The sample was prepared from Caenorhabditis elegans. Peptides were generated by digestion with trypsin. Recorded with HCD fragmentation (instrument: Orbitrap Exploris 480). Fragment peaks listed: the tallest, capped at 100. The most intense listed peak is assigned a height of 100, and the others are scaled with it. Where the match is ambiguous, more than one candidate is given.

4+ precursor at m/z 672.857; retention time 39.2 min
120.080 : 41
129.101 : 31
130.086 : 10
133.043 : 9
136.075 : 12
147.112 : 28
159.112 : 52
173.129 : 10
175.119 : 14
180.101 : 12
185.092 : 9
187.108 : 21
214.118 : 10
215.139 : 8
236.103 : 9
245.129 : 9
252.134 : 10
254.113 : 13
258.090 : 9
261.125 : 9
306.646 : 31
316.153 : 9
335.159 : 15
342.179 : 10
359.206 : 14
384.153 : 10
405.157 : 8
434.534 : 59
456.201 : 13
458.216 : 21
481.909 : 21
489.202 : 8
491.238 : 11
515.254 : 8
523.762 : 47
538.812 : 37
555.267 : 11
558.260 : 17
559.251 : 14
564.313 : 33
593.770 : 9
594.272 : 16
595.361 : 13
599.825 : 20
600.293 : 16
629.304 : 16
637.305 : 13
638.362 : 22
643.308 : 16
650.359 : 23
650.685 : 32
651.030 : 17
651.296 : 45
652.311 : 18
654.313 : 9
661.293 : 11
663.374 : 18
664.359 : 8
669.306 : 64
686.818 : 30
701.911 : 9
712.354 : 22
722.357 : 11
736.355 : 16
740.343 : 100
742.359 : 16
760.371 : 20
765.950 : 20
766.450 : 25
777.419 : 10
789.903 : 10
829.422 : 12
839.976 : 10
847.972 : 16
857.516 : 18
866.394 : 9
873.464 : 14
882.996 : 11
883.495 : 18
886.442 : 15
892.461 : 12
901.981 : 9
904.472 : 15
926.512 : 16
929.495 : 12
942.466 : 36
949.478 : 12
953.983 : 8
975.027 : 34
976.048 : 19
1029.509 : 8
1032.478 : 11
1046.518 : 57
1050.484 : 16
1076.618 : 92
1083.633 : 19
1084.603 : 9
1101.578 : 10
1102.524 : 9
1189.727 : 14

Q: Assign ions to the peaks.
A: 147.11 = y1 +K; 638.36 = y6; 766.45 = y7 +K; 1076.62 = y10 +PVN; 538.81 = y10^2; 1189.73 = y11 +I; 595.36 = y11^2; 701.91 = y13^2 +NV; 765.95 = y15^2 +GA; 883.00 = y17^2 +SF; 926.51 = y18^2 +S; 975.03 = y19^2 +P; 650.36 = y19^3; 456.20 = b5; 555.27 = b6 +V; 306.65 = b7^2 +G; 669.31 = b8 +G; 335.16 = b8^2; 740.34 = b9 +A; 129.10 = y1-18; 130.09 = y1-17; 594.27 = b7-18; 651.30 = b8-18; 712.35 = a9; 214.12 = int GGV; 342.18 = int GANV; 120.08 = imm F; 883.50 = y17^2 isotope

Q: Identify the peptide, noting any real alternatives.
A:
#1 HGFGGVGGAPSSFGANVIPVNKPSLGHK	99%

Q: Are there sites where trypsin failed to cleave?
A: There are none.

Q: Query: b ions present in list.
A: b5, b6, b7, b8 and b9.

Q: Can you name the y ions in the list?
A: y1, y6, y7, y10, y11, y13, y15, y17, y18 and y19.

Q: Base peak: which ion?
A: The signal at m/z 740.343 is annotated b9: the first 9 residues (HGFGGVGGA), charge 1+.